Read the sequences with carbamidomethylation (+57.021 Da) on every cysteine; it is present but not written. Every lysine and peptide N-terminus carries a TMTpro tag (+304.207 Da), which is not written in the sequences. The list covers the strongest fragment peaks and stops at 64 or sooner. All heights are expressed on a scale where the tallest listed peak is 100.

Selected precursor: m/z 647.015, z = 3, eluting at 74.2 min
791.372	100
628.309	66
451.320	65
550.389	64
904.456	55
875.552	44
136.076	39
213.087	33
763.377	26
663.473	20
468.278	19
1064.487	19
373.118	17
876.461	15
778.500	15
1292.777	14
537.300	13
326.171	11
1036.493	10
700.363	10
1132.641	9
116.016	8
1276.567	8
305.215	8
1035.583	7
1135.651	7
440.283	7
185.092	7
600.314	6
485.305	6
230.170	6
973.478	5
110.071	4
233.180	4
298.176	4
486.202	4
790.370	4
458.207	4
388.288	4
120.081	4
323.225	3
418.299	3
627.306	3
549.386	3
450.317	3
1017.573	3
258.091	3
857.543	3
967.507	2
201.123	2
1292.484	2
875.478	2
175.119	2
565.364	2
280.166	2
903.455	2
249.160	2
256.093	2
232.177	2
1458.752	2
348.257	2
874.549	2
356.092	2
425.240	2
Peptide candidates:
1) YCYICPDIVK [0.99]
Molecular formula: C76[13C]14H141N15[15N]4O23S2
Calculated mass: 1938.0240 Da
Protein: Actin related protein 3B (Actr3b, A0ABK0LJX9)
Measured neutral mass: 1938.023 Da
Order not fixed by the main ion series: none
Fragment ions:
791.37	b3
628.31	b2
451.32	y1
550.39	y2
904.46	b4
875.55	y5
136.08	immonium Y
213.09	PD internal
763.38	a3
663.47	y3
468.28	b1
1064.49	b5
373.12	CPD internal
876.46	a4
778.50	y4
326.17	PDI internal
1036.49	a5
1276.57	b7
305.22	cleaved tag
1035.58	y6
440.28	a1
185.09	PD-CO internal
600.31	a2
486.20	ICPD internal
1017.57	y6-H2O
258.09	CP internal
857.54	y5-H2O
425.24	PDIV internal

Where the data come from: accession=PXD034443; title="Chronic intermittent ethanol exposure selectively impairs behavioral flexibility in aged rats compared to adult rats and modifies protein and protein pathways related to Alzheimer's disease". The sample was taken from Rattus norvegicus. Sample details: material: hippocampus; time: aged (70 weeks old at start); tmt mix: ethanol gavage and water gavage rats; fraction: 9. Cleaved with trypsin. MS/MS acquired on Q Exactive HF.